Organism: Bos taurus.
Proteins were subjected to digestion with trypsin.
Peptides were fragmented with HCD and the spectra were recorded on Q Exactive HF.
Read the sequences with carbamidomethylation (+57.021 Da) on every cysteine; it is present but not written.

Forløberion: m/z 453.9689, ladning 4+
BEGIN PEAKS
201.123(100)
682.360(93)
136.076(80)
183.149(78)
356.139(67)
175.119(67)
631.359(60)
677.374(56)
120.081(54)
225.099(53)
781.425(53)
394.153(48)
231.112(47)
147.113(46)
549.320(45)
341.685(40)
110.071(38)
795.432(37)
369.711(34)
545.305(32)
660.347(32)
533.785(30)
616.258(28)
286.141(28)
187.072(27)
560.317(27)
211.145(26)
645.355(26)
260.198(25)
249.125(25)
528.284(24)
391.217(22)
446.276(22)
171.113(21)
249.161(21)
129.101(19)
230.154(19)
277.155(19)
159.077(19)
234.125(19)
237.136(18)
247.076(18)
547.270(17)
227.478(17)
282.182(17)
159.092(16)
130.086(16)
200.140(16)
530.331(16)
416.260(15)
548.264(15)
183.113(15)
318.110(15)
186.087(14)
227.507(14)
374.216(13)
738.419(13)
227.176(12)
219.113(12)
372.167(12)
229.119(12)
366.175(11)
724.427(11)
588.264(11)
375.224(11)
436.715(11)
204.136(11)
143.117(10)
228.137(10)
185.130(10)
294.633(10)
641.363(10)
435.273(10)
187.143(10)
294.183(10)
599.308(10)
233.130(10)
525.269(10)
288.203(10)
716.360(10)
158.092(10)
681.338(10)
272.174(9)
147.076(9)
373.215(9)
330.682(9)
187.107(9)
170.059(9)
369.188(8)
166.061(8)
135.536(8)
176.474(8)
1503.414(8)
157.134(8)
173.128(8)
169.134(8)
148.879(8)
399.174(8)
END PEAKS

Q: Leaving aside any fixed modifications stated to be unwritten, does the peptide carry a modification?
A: No modifications to list.

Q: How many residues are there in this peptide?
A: Peptide length = 15 residues.

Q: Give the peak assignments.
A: 110.071 -> immonium H, 136.076 -> immonium Y, 158.092 -> y1-NH3, 175.119 -> y1, 225.099 -> b2, 286.141 -> int DAV, 318.110 -> int MDA, 341.685 -> y5^2, 356.139 -> b3, 366.175 -> int VHE, 391.217 -> y6^2, 416.260 -> y3, 525.269 -> y9-NH3^2, 528.284 -> y4-NH3, 533.785 -> y9^2, 545.305 -> y4, 588.264 -> a5, 599.308 -> y10^2, 616.258 -> b5, 682.360 -> y5, 781.425 -> y6

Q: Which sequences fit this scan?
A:
  SHMPYMDAVVHEIQR [secure]

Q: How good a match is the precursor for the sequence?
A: Since the calculated m/z is 453.9685, the error works out to +1.0 ppm.

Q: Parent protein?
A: unspecific monooxygenase (CYP2C90, A0AAA9TR99), residues 356 to 370; number of other genes with the same peptide: 1.

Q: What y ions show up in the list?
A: y1, y3, y4, y5, y6, y9 and y10.